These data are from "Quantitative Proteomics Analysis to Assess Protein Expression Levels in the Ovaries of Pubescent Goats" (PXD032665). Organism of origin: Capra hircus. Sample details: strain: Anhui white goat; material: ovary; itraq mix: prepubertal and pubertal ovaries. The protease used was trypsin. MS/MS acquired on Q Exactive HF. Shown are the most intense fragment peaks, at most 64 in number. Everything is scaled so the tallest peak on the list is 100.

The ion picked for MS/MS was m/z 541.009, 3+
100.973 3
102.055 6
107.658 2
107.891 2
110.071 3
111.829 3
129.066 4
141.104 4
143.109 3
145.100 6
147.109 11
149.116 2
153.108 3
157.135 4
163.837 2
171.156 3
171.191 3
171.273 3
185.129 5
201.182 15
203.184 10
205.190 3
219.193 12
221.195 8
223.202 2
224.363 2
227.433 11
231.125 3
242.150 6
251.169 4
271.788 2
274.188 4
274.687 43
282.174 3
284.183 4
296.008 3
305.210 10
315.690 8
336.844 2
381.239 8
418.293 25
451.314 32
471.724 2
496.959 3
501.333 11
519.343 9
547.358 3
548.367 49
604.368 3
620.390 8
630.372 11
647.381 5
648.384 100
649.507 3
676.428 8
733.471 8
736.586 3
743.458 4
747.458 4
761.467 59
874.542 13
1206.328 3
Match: [iTRAQ8plex]-LTEILAGAPK[iTRAQ8plex]
Confidence: firm
Next best: none
PTMs: an iTRAQ 8-plex tag on the N-terminus and an iTRAQ 8-plex tag on K10; Molecular formula: C60[13C]14H129N17[15N]2O20; Calculated monoisotopic mass: 1620.0072 Da; Intensity explained: 69%; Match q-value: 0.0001; Residues the ladder does not order: G7-A8
Assignments:
100.973 3 none
102.055 6 imm. E
107.658 2 none
107.891 2 none
110.071 3 none
111.829 3 none
129.066 4 internal-AG
141.104 4 none
143.109 3 none
145.100 6 none
147.109 11 none
149.116 2 none
153.108 3 none
157.135 4 none
163.837 2 none
171.156 3 none
171.191 3 none
171.273 3 none
185.129 5 internal-LA
201.182 15 none
203.184 10 none
205.190 3 none
219.193 12 none
221.195 8 none
223.202 2 none
224.363 2 none
227.433 11 none
231.125 3 none
242.150 6 internal-LAG
251.169 4 none
271.788 2 none
274.188 4 none
274.687 43 y2^2
282.174 3 none
284.183 4 none
296.008 3 none
305.210 10 whole tag
315.690 8 none
336.844 2 none
381.239 8 none
418.293 25 b1
451.314 32 y1
471.724 2 none
496.959 3 none
501.333 11 b2-H2O
519.343 9 b2
547.358 3 none
548.367 49 y2
604.368 3 none
620.390 8 a3
630.372 11 b3-H2O
647.381 5 none
648.384 100 b3
649.507 3 none
676.428 8 y4
733.471 8 a4
736.586 3 none
743.458 4 b4-H2O
747.458 4 y5
761.467 59 b4
874.542 13 b5
1206.328 3 none